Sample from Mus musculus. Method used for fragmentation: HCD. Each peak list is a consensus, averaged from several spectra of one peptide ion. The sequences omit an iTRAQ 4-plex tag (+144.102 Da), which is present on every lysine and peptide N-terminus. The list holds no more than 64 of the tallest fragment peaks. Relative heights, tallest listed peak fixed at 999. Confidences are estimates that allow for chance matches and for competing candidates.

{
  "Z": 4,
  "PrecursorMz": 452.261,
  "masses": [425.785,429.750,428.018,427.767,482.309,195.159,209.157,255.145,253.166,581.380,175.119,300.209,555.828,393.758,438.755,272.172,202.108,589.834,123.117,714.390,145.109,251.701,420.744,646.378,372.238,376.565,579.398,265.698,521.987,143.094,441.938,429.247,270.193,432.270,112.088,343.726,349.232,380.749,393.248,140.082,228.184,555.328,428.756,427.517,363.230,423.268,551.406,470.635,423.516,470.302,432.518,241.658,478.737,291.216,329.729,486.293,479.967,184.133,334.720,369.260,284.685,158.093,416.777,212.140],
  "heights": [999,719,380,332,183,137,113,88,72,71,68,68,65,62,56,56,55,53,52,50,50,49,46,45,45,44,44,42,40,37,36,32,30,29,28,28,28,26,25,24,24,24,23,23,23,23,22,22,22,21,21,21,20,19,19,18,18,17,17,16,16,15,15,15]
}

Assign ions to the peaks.
175.119 y1, 272.172 y2, 482.309 y4, 241.658 y4(2+), 581.380 y5, 425.785 y7(2+), 555.328 y10(2+), 209.157 b1(2+), 265.698 b2(2+), 478.737 b6(2+), 158.093 y1-17, 255.145 y2-17, 589.834 y11-98(2+), 646.378 y12-98(2+), 300.209 b3-98(2+), 343.726 b4-98(2+), 372.238 b5-98(2+), 429.750 b6-98(2+), 486.293 b7-98(2+), 427.767 prec-98(4+), 270.193 internal LR, 369.260 internal LRV, 112.088 immonium R-17, 145.109 tag ion, 428.018 prec-98(4+) iso1

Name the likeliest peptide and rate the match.
1) KLS[Phospho]SGDLRVPIPR: 90%
2) KLSS[Phospho]GDLRVPIPR: 5%

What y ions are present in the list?
y1, y2, y4, y5, y7 and y10.

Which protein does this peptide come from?
Pleckstrin homology-like domain family B member 1 (Phldb1, Q6PDH0), residues 563 to 575.